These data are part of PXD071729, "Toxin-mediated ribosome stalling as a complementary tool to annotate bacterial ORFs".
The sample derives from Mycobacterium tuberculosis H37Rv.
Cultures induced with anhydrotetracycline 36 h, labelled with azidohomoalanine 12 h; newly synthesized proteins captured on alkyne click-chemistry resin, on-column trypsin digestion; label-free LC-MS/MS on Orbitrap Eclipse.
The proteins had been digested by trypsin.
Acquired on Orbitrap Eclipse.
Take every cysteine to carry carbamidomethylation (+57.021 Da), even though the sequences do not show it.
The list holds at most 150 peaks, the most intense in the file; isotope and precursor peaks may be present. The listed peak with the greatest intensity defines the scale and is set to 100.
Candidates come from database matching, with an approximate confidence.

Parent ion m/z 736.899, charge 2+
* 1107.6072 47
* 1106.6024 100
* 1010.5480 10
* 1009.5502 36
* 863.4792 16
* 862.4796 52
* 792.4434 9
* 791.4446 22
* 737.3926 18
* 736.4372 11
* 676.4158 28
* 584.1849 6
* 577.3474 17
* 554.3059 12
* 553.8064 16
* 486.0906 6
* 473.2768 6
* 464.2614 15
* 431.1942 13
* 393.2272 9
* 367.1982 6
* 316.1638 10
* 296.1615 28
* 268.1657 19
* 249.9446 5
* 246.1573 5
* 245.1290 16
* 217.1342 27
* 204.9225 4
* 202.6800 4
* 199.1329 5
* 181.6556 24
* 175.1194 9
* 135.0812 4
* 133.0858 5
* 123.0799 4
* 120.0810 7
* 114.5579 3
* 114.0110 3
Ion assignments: y(1) +R 175.1194 | y(2) +A 246.1573 | y(3) +F 393.2272 | y(4) +A 464.2614 | y(5) +I 577.3474 | y(6) +V 676.4158 | y(7) +D 791.4446 | y(8) +A 862.4796 | y(10) +PF 1106.6024 | y(10)++ 553.8064 | b(3) +(-17.03)-QLA 296.1615 | b(4) +A 367.1982 | a(3) 268.1657 | int(PF-CO) 217.1342 | int(PF) 245.1290 | int(APF) 316.1638 | int(PFAD) 431.1942 | immonium F 120.0810 | y(10)++ isotope 554.3059 | y(7) isotope 792.4434 | y(8) isotope 863.4792 | y(10) isotope 1107.6072
Best match: (-17.03)-QLAAPFADVIAFAR, 0.99
Mods: cyclisation to pyroglutamate on the N-terminus | Elemental formula: C70H105N17O18 | Monoisotopic mass: 1471.7823 Da | Backbone bonds with an ion: 10 of 13 | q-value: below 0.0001 | Source protein: Conserved protein (Rv1191, O05293) | Protein positions: 218-231 | Measured neutral mass: 1471.783 Da | Order not shown by the fragments: Q1-A3, P5-F6